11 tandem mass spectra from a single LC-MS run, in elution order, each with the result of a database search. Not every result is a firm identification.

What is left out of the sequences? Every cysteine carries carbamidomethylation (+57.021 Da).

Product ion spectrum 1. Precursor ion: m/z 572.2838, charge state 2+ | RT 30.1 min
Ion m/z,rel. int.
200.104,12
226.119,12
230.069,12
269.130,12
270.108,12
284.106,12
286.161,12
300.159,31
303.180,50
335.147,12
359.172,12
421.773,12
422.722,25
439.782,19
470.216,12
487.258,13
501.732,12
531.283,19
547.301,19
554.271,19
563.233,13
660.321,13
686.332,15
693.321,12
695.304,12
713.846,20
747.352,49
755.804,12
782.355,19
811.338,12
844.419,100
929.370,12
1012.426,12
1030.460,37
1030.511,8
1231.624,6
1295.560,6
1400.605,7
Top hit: IGEPSEIDQR (0.99)
PTMs: none
Formula: C47H78N14O19
Share of listed intensity explained: 42%
Assignments: 300.159 -> b3; 303.180 -> y2; 531.283 -> y4; 660.321 -> y5; 747.352 -> y6; 844.419 -> y7; 1030.460 -> y9

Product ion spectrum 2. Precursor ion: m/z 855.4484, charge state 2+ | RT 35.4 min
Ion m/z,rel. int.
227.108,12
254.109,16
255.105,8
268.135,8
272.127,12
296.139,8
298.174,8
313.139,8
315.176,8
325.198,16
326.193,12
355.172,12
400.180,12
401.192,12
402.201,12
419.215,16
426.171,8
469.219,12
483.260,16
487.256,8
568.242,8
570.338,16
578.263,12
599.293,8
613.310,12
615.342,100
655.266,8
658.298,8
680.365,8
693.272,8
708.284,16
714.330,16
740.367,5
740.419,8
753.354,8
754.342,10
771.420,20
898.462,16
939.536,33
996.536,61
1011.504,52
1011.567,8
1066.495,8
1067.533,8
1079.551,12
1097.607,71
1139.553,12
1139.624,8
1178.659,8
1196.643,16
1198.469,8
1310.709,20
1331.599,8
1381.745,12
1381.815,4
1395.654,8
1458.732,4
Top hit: GAEAANVTGPAGVPVQGSK (0.90)
PTMs: none
Formula: C72H120N22O26
Share of listed intensity explained: 48%
Assignments: 400.180 -> b5; 402.201 -> y4-NH3; 419.215 -> y4; 615.342 -> y6; 714.330 -> b8; 753.354 -> b9-H2O; 754.342 -> b9-NH3; 771.420 -> y8; 939.536 -> y10; 996.536 -> y11; 1097.607 -> y12; 1178.659 -> y13-H2O; 1196.643 -> y13; 1310.709 -> y14; 1381.745 -> y15; 1458.732 -> b17-H2O

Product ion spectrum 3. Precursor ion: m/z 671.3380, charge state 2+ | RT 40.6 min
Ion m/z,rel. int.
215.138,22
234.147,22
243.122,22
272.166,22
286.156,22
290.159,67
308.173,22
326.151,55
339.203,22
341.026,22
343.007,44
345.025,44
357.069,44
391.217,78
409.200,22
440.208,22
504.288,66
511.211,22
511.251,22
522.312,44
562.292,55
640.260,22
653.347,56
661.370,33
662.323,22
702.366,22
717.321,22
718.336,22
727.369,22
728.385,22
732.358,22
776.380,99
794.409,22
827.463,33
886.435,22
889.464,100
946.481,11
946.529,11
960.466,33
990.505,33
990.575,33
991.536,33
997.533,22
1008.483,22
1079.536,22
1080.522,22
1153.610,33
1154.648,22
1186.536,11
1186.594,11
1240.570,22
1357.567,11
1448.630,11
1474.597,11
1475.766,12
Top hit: TSYTLDVTTGQR (0.90)
PTMs: none
Formula: C56H92N16O22
Share of listed intensity explained: 22%
Assignments: 286.156 -> y2-NH3; 562.292 -> y5; 661.370 -> y6; 662.323 -> prec-H2O 2+; 776.380 -> y7; 889.464 -> y8; 990.505 -> y9

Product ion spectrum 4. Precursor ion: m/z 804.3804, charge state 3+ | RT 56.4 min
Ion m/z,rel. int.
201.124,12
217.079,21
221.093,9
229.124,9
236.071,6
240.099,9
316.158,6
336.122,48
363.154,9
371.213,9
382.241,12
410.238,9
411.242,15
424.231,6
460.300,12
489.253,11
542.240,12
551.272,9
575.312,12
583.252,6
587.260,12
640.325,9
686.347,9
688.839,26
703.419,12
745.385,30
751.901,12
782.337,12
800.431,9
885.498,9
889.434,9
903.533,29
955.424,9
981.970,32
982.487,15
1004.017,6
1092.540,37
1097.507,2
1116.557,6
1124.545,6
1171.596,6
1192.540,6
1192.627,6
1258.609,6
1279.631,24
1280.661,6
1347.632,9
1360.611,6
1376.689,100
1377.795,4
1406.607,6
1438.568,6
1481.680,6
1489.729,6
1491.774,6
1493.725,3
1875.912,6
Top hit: YGDLSEEQLPSCESLKDTIAR (0.65); alternatively YGDLTEDQLPSCESLKDTIAR (0.30)
Another sequence also explains some of the peaks.
Assignments (best match): 201.124 -> int LS; 221.093 -> b2; 336.122 -> b3; 575.312 -> y5; 640.325 -> y11 2+; 688.839 -> y12 2+; 703.419 -> y6; 745.385 -> y13 2+; 885.498 -> y8-H2O; 903.533 -> y8; 981.970 -> y17 2+; 1124.545 -> y20 2+; 1279.631 -> y11; 1376.689 -> y12; 1875.912 -> y16

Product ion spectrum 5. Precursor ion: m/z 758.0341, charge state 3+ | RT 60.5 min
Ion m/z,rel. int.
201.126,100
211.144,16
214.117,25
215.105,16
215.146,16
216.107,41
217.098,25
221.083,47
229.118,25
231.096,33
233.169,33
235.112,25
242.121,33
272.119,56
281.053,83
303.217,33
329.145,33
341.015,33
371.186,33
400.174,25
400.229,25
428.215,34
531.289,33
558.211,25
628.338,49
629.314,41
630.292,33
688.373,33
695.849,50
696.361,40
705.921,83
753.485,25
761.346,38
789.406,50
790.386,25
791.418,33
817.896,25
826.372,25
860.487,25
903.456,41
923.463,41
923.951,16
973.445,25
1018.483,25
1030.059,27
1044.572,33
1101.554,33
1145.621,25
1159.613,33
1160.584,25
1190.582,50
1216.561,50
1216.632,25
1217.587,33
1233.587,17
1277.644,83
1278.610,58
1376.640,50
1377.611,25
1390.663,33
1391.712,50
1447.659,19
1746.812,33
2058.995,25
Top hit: DVGGVVLANACGPCIGQWDRK (0.90)
PTMs: only the fixed ones
Formula: C96H154N30O30S2
Share of listed intensity explained: 14%
Assignments: 215.105 -> b2; 272.119 -> b3; 303.217 -> y2; 329.145 -> b4; 400.229 -> y3-H2O; 428.215 -> b5; 789.406 -> y6; 1376.640 -> y11; 1447.659 -> y12

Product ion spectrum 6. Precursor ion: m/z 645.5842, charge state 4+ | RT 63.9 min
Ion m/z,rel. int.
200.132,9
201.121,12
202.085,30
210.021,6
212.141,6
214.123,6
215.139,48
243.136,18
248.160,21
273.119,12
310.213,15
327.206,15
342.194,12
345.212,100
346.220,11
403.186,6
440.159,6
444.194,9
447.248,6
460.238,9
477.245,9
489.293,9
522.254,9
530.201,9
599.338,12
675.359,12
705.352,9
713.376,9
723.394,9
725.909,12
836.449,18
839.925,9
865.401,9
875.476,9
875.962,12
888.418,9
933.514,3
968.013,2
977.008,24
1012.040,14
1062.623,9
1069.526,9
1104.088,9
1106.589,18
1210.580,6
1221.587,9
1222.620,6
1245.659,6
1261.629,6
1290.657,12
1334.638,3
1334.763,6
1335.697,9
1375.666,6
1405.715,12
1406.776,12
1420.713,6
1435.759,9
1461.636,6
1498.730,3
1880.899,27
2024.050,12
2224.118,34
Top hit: ELISNASDALDKIRYESLTDPTK (0.90)
PTMs: none
Formula: C111H183N29O41
Share of listed intensity explained: 39%
Assignments: 215.139 -> a2; 243.136 -> b2; 248.160 -> y2; 273.119 -> int SNA; 327.206 -> y3-H2O; 345.212 -> y3; 460.238 -> y4; 725.909 -> y12 2+; 836.449 -> b15-H2O 2+; 875.476 -> y15 2+; 1012.040 -> y18 2+; 2224.118 -> y20

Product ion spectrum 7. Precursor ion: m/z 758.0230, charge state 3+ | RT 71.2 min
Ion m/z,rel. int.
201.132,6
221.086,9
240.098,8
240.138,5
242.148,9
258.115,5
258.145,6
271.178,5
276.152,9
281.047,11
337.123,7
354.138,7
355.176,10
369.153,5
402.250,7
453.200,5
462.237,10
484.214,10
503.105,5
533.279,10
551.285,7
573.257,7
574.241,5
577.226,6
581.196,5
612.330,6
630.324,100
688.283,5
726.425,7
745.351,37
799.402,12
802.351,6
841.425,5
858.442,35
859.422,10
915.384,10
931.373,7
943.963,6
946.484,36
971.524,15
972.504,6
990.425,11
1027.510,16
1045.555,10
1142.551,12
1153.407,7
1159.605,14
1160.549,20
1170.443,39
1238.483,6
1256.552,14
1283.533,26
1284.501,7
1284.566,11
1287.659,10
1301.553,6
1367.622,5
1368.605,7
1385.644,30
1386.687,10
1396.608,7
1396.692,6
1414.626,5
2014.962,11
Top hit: EQENDWDRDLLLDPAWEK (0.90)
PTMs: none
Formula: C100H146N26O35
Share of listed intensity explained: 47%
Assignments: 240.098 -> b2-H2O; 258.115 -> b2; 258.145 -> y2-H2O; 276.152 -> y2; 355.176 -> int PAW; 462.237 -> y3; 533.279 -> y4; 630.324 -> y5; 745.351 -> y6; 841.425 -> y7-NH3; 858.442 -> y7; 971.524 -> y8; 990.425 -> b16-NH3 2+; 1170.443 -> b9-H2O; 1283.533 -> b10-H2O; 1284.501 -> b10-NH3; 1301.553 -> b10; 1396.608 -> b11-H2O; 1414.626 -> b11; 2014.962 -> y16

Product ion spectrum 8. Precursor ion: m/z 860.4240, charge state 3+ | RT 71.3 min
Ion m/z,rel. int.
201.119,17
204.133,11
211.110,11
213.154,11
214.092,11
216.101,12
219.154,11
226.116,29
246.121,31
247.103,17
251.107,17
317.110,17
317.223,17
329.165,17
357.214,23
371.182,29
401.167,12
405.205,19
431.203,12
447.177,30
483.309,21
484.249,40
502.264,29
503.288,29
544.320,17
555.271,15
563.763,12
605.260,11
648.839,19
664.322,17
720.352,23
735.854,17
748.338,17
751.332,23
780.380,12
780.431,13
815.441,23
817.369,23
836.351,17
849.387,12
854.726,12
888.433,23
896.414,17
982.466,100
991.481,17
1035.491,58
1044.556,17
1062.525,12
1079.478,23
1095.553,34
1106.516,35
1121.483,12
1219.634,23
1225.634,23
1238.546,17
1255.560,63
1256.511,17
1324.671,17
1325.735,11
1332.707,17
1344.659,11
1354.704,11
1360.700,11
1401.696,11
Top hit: KDTFLKDVDYVCISDNYWLGK (0.90)
PTMs: only the fixed ones
Formula: C118H175N27O36S
Share of listed intensity explained: 36%
Assignments: 204.133 -> y2; 226.116 -> b2-H2O; 317.110 -> int SDN; 317.223 -> y3; 357.214 -> int LKD; 503.288 -> y4; 854.726 -> prec-NH3 3+; 982.466 -> y8; 1035.491 -> y17-H2O 2+; 1044.556 -> b9-H2O; 1062.525 -> b9; 1095.553 -> y9; 1225.634 -> b10; 1238.546 -> y10-NH3; 1255.560 -> y10; 1324.671 -> b11

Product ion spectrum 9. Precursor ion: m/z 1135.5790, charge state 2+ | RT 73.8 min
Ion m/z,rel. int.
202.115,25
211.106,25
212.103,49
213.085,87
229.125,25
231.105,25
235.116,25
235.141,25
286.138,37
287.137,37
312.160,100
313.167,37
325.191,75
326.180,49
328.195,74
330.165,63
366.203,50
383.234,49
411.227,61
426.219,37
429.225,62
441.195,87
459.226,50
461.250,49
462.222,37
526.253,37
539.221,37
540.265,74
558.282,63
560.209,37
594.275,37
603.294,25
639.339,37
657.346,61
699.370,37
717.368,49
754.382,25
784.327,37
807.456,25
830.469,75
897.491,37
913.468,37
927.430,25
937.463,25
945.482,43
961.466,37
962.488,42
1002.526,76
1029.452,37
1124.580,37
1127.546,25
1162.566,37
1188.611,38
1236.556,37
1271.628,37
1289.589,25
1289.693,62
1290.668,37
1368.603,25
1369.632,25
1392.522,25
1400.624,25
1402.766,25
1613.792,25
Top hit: ETVVEVPNITWGDIGGLEDVK (0.90)
PTMs: none
Formula: C101H160N24O35
Share of listed intensity explained: 37%
Assignments: 213.085 -> b2-H2O; 286.138 -> int GDI; 312.160 -> b3-H2O; 330.165 -> b3; 411.227 -> b4-H2O; 540.265 -> b5-H2O; 558.282 -> b5; 639.339 -> b6-H2O; 657.346 -> b6; 699.370 -> y7-H2O; 717.368 -> y7; 830.469 -> y8; 945.482 -> y9; 962.488 -> y18-NH3 2+; 1002.526 -> y10; 1188.611 -> y11; 1271.628 -> y12-H2O; 1613.792 -> y15

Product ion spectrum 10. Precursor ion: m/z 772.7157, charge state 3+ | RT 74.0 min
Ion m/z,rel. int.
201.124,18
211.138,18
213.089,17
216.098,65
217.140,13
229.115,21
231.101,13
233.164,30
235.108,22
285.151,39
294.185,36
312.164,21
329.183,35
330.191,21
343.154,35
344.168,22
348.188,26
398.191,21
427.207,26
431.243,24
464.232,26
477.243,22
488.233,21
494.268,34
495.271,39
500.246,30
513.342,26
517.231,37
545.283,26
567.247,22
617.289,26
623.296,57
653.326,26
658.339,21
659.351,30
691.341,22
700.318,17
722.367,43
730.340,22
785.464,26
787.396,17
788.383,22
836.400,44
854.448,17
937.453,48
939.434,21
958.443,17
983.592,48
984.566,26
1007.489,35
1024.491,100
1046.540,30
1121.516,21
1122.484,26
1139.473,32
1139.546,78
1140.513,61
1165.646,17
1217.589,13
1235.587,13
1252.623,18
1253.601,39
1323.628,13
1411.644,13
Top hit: NTLSFIETSALDSTNVEEAFK (0.99)
PTMs: none
Formula: C101H158N24O38
Share of listed intensity explained: 37%
Assignments: 216.098 -> b2; 294.185 -> y2; 329.183 -> b3; 348.188 -> y3-NH3; 477.243 -> y4-NH3; 494.268 -> y4; 623.296 -> y5; 653.326 -> y12-H2O 2+; 659.351 -> b6-NH3; 722.367 -> y6; 787.396 -> b7-H2O; 788.383 -> b7-NH3; 836.400 -> y7; 937.453 -> y8; 1024.491 -> y9; 1121.516 -> y10-H2O; 1122.484 -> y10-NH3; 1235.587 -> y11-NH3; 1252.623 -> y11; 1323.628 -> y12

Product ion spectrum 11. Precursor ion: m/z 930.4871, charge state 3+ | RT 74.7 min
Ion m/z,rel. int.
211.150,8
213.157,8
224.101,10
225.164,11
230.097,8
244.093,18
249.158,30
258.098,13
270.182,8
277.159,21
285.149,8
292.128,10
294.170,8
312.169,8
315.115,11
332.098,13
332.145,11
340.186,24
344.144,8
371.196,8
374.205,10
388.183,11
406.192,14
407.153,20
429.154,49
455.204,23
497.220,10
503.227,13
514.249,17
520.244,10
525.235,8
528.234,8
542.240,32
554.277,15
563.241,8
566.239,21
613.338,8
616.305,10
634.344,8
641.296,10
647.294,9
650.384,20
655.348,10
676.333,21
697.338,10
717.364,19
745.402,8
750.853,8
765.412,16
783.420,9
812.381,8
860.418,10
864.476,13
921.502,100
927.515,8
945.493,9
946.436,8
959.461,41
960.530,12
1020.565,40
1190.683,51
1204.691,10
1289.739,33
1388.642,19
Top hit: YIEPIEDVPCGNIVGLVGVDQYLVK (0.90)
PTMs: only the fixed ones
Formula: C127H201N29O39S
Share of listed intensity explained: 55%
Assignments: 249.158 -> a2; 270.182 -> int IVG; 277.159 -> b2; 332.098 -> int CGN; 340.186 -> int IEP; 344.144 -> int EDV; 374.205 -> y6-H2O 2+; 388.183 -> b3-H2O; 406.192 -> b3; 407.153 -> int DQY; 429.154 -> int PCGN; 542.240 -> int PCGNI; 554.277 -> int PIEDV; 650.384 -> y5; 765.412 -> y6; 864.476 -> y7; 921.502 -> y8; 959.461 -> b8; 1020.565 -> y9; 1190.683 -> y11; 1289.739 -> y12

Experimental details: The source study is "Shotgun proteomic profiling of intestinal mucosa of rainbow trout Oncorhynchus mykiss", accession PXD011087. Organism: Oncorhynchus mykiss. Posterior intestinal mucosa scraped, pooled from 3 fish, lysed in urea/thiourea/CHAPS buffer, FASP digestion with trypsin/Lys-C, iRT peptides spiked; microflow C18 LC on TripleTOF 5600+, information-dependent acquisition (Top-40) for library, SWATH for quantification. The sample: material: posterior intestinal mucosa; treatment: Yersinia ruckeri biotype 1 (CSF007-82) bath exposure; time: 3 days post exposure; extract: FASP tryptic digest. Proteins were digested with trypsin. Instrument used: TripleTOF 5600.